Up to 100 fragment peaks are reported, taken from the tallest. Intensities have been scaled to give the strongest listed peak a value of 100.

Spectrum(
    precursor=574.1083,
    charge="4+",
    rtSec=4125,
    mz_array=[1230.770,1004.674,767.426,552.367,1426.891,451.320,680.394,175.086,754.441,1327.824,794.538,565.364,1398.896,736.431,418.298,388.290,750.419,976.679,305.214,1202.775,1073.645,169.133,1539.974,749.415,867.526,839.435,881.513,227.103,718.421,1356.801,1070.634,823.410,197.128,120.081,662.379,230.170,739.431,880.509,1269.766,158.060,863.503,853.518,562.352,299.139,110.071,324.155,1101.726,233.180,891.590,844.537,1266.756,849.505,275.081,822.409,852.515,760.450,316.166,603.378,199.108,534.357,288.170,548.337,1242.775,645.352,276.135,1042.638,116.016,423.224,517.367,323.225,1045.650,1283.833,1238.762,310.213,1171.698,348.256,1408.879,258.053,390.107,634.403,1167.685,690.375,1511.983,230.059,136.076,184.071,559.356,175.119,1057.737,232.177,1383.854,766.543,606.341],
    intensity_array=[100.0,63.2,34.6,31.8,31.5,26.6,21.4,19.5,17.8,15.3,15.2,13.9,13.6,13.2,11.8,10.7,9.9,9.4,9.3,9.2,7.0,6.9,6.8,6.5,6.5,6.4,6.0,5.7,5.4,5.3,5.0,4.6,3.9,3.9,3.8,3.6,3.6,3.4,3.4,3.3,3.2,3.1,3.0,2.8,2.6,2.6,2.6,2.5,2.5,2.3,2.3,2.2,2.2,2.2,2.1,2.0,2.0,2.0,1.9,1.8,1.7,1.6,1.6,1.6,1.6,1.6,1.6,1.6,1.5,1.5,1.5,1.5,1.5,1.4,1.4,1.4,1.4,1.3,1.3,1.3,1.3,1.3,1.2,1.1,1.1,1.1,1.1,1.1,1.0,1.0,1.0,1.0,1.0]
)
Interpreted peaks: {"y1": 451.320, "y2": 552.367, "y3": 754.441, "y4": 867.526, "b2": 794.538, "b3": 891.590, "b4": 1004.674, "b5": 1101.726, "b6": 1230.770, "b7": 1327.824, "b8": 1426.891, "b9": 1539.974, "y2-H2O": 534.357, "y3-H2O": 736.431, "b8-H2O": 1408.879, "a2": 766.543, "a4": 976.679, "a6": 1202.775, "a8": 1398.896, "a9": 1511.983, "internal-PV-CO": 169.133, "internal-PV": 197.128, "internal-PE-CO": 199.108, "internal-PE": 227.103, "internal-LW[Oxidation]-CO": 288.170, "internal-PVL": 310.213, "internal-LW[Oxidation]": 316.166, "internal-PEP": 324.155, "internal-PEPV": 423.224, "tag ion": 305.214}
Candidates: {"[TMTpro]-GK[TMTpro]PLPEPVLW[Oxidation]TK[TMTpro]": "strong, 90%"}
Theoretical neutral mass: 2292.4027 Da | Precursor error: +0.6 ppm | Share of listed intensity explained: 61% | Source protein: Cell adhesion molecule 2 (Cadm2, Q1WIM2) | Precursor neutral mass: 2292.404 Da | Order not fixed by the main ion series: G1-K2

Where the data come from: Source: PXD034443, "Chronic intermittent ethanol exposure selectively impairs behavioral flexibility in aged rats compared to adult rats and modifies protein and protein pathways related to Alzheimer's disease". The sample comes from Rattus norvegicus. Experimental condition: material: hippocampus; time: aged (70 weeks old at start); tmt mix: ethanol gavage and water gavage rats; fraction: 16. Peptides were generated by digestion with trypsin. These spectra were measured on Q Exactive HF.